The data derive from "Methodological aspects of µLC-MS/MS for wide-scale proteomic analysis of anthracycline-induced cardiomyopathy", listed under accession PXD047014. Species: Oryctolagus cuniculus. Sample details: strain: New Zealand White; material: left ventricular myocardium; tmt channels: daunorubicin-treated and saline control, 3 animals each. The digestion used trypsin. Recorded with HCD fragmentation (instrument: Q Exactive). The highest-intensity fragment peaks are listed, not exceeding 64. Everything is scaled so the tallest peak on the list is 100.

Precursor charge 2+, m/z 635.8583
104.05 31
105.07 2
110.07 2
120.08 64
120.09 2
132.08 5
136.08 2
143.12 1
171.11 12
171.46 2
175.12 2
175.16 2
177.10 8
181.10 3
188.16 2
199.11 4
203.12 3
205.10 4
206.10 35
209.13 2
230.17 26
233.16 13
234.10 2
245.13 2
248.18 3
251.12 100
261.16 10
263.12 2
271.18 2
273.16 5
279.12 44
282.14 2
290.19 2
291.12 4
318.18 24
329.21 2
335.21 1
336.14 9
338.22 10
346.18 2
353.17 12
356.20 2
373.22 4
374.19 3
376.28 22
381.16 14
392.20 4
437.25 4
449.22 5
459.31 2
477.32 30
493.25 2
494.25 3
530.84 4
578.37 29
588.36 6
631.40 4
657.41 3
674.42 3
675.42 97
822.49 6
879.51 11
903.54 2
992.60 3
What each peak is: 104.05 imm(M), 120.08 imm(F), 143.12 int LG-CO, 171.11 int LG, 177.10 int GF-CO, 181.10 int PT-H2O, 199.11 int PT, 205.10 int GF, 230.17 cleaved tag, 233.16 int FL-CO, 245.13 int FP, 251.12 a2, 261.16 int FL, 279.12 b2, 318.18 int FLG, 329.21 y4-H2O 2+, 338.22 y4 2+, 346.18 int FPT, 374.19 b3-H2O, 376.28 y1, 392.20 b3, 449.22 b4, 459.31 y2-H2O, 477.32 y2, 578.37 y3, 657.41 y4-H2O, 675.42 y4, 822.49 y5, 879.51 y6, 992.60 y7
Call: MFLGFPTTK[TMT6plex] (99%)
Modifications: a TMT 6/10/11-plex tag on K9
Calculated monoisotopic mass: 1269.6994 Da
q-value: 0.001
Order not fixed by the main ion series: M1-F2